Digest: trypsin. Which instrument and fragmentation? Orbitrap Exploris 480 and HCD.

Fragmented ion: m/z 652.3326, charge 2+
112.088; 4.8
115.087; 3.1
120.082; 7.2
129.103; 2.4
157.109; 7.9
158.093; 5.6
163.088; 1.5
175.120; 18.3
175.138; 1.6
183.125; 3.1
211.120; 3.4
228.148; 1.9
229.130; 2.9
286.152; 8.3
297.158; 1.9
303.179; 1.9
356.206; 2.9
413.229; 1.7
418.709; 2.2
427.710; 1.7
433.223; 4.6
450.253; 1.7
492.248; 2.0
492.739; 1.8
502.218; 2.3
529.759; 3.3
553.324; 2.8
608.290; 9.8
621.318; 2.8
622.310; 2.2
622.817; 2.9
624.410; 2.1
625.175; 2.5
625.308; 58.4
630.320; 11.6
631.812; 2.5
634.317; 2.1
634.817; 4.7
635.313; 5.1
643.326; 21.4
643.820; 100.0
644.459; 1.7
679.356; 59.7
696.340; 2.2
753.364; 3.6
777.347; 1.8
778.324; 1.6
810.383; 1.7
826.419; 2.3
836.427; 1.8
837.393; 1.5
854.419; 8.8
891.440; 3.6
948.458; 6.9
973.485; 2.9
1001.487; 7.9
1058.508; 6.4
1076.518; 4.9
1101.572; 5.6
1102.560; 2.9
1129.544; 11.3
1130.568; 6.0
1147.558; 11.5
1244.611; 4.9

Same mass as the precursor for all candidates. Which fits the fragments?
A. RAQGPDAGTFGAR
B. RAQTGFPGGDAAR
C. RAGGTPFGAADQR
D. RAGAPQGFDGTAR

Final answer: A, RAQGPDAGTFGAR.

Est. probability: 99%
Explained peaks: 175.120 (y1) | 303.179 (y3) | 450.253 (y4) | 679.356 (y7) | 891.440 (y9) | 948.458 (y10) | 1076.518 (y11) | 1147.558 (y12) | 228.148 (b2) | 356.206 (b3) | 413.229 (b4) | 625.308 (b6) | 696.340 (b7) | 753.364 (b8) | 854.419 (b9) | 427.710 (b9++) | 1001.487 (b10) | 1058.508 (b11) | 529.759 (b11++) | 1129.544 (b12) | 157.109 (y1-H2O) | 158.093 (y1-NH3) | 229.130 (y2-NH3) | 286.152 (y3-NH3) | 433.223 (y4-NH3) | 211.120 (b2-NH3) | 837.393 (b9-NH3) | 418.709 (b9-H2O++) | 492.739 (b10-NH3++) | 826.419 (a9) | 973.485 (a10) | 643.326 (p-H2O++) | 643.820 (p-NH3++) | 112.088 (imm(R-NH3)) | 120.082 (imm(F))